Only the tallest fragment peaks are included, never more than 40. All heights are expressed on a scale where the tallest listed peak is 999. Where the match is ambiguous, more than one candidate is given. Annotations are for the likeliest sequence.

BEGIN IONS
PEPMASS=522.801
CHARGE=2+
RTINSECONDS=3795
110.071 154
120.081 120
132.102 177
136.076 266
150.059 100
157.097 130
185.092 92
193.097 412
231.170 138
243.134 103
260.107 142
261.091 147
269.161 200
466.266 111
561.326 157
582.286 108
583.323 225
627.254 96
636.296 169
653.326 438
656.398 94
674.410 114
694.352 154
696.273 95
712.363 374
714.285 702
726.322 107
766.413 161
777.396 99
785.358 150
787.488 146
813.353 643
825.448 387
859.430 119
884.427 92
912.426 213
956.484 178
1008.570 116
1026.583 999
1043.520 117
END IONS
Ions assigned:
132.102,y1
466.266,b4-H2O
561.326,y5
656.398,y6-H2O
674.410,y6
787.488,y7
825.448,b7-NH3
Rank 1: QELLKTEAL (0.90)
Modifications: none
Formula: C46H81N11O16
Protein: Death-associated protein kinase 3 (DAPK3, O43293)
Residues: 383-391
Organism: Homo sapiens
Observed mass: 1043.587 Da

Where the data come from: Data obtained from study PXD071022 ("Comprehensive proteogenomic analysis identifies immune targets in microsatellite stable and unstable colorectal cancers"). This sample is of Homo sapiens origin. Conditions of this sample: material: primary tumor tissue (large intestine); clinical group: colorectal adenocarcinoma; extract: HLA class I peptides (W6/32 immunoprecipitation). Protease: none. For these measurements the instrument was Orbitrap Ascend.